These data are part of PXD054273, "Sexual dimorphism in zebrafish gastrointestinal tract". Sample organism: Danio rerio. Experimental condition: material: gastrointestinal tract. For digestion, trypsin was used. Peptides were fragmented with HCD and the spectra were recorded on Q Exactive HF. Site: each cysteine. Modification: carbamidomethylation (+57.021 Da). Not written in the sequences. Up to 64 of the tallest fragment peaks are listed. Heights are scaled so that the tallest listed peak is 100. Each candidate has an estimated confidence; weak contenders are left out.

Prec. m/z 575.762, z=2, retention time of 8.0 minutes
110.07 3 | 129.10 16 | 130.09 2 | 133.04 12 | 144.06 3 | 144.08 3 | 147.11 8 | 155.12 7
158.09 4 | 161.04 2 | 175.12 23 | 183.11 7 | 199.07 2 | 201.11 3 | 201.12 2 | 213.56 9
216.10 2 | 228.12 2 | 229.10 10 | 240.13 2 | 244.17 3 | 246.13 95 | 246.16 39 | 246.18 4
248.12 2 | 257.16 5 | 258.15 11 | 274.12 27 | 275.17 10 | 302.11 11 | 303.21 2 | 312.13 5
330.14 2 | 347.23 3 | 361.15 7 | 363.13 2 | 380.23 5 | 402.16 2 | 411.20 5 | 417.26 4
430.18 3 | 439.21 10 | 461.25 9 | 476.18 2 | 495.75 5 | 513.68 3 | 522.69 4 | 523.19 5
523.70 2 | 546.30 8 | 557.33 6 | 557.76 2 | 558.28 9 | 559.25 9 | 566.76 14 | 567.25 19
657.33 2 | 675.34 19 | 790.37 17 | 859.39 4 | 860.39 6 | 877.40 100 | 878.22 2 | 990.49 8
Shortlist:
- CLSDEENKR (secure, 99%)
Mods: only the fixed ones
Calculated monoisotopic mass: 1149.5084 Da
Share of listed intensity explained: 63%
Bond coverage: 8 of 8
Source protein: 6-pyruvoyl tetrahydrobiopterin synthase (pts, A5PKS5)
Organism: Danio rerio
Precursor neutral mass: 1149.509 Da
Order not fixed by the main ion series: none
Fragment ions: 133.04 = a1, 158.09 = y1-NH3, 175.12 = y1, 183.11 = internal-LS-H2O, 201.12 = internal-LS, 246.13 = a2, 274.12 = b2, 303.21 = y2, 361.15 = b3, 417.26 = y3, 439.21 = y7(2+), 476.18 = b4, 495.75 = y8(2+), 546.30 = y4, 566.76 = prec-H2O(2+), 567.25 = prec-NH3(2+), 657.33 = y5-H2O, 675.34 = y5, 790.37 = y6, 859.39 = y7-H2O, 860.39 = y7-NH3, 877.40 = y7, 990.49 = y8